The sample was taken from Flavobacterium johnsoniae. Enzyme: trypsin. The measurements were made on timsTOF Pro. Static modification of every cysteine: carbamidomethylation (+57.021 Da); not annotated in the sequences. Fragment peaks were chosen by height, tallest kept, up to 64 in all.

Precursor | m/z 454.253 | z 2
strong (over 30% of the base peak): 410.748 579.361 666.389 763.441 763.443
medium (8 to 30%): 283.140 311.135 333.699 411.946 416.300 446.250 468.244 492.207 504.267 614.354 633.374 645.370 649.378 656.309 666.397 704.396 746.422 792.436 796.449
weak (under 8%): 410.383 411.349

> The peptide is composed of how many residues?
The peptide has 8 residues.

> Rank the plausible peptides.
  SGPSYIKR (near certain)

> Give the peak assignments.
b4-H2O: 311.14
y5²⁺: 333.70
y3: 416.30
b5: 492.21
y4: 579.36
y5: 666.40
y6-NH3: 746.42
y6: 763.44

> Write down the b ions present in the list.
b5.

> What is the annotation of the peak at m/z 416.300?
mz=416.300; ion=y3; description=the last 3 residues (IKR), charge 1+

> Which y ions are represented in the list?
y3, y4, y5 and y6.

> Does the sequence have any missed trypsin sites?
1, on the C-terminal side of K7.